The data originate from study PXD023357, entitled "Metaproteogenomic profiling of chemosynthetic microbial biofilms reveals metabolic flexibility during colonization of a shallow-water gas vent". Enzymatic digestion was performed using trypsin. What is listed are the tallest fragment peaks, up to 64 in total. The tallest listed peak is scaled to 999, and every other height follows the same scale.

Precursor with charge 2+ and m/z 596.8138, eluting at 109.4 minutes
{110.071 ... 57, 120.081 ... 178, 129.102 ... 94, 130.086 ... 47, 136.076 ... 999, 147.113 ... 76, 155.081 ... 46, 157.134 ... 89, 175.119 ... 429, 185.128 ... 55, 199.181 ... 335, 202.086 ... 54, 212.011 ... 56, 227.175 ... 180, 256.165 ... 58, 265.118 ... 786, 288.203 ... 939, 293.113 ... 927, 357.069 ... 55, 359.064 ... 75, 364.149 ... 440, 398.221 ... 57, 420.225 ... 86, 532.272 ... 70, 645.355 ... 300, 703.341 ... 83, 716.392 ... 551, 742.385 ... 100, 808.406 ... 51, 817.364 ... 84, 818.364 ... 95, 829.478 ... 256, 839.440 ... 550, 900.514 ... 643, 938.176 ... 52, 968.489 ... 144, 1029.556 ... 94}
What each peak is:
  175.119 y1
  288.203 y2
  532.272 y4
  645.355 y5
  716.392 y6
  829.478 y7
  900.514 y8
  1029.556 y9
  293.113 b2
  364.149 b3
  265.118 a2
  157.134 internal-AL-CO
  185.128 internal-AL
  256.165 internal-ALA
  136.076 Imm-Y
Best hit: YEALAIEDIR
How sure: very high
Alternatives: none close
Formula: C53H85N13O18
Monoisotopic mass: 1191.6136 Da
Error: -0.4 ppm
Backbone bonds with an ion: 8 of 9
Neutral mass: 1191.613 Da
Stretches of unproven order: E7-D8